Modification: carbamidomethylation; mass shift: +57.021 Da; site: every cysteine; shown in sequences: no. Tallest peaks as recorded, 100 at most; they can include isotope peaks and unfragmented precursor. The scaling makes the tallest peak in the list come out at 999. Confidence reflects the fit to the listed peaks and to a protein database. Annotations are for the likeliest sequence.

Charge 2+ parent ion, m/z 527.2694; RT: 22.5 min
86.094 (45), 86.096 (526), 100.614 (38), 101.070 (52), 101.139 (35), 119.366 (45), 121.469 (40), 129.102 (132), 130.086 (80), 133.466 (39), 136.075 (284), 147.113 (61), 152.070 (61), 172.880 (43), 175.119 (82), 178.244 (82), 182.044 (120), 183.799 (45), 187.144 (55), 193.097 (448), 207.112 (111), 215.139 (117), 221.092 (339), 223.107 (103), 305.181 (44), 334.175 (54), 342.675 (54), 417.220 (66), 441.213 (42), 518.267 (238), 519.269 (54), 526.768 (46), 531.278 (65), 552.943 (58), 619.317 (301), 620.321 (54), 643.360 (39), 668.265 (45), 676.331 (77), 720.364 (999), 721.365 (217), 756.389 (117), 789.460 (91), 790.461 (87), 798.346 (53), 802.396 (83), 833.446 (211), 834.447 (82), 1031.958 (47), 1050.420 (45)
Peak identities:
* 175.119 = y1 +R
* 417.220 = y3 +QN
* 518.267 = y4 +T
* 619.317 = y5 +T
* 720.364 = y6 +T
* 833.446 = y7 +I
* 221.092 = b2 +GY
* 334.175 = b3 +I
* 193.097 = a2
* 187.144 = internal IT-28
* 215.139 = internal IT
* 86.096 = Imm-L/I
* 101.070 = Imm-Q
* 136.075 = Imm-Y
* 519.269 = y4 isotope
* 620.321 = y5 isotope
* 721.365 = y6 isotope
* 834.447 = y7 isotope
Candidate: GYITTTQNR 0.99
Mods: none; Mass error: -0.8 ppm; Bonds covered: 6 of 8; Measured neutral mass: 1052.524 Da; Stretches of unproven order: G1-Y2, Q7-N8

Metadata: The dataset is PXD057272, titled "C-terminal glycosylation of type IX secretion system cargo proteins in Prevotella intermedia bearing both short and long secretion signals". Sample origin: Prevotella intermedia ATCC 25611 = DSM 20706. Sample details: strain: ATCC 25611; medium: brain-heart infusion and tryptic soy broth with hemin, vitamin K and cysteine; time: 24 h growth. Proteolysis was carried out with trypsin. Which instrument? Orbitrap Fusion Lumos.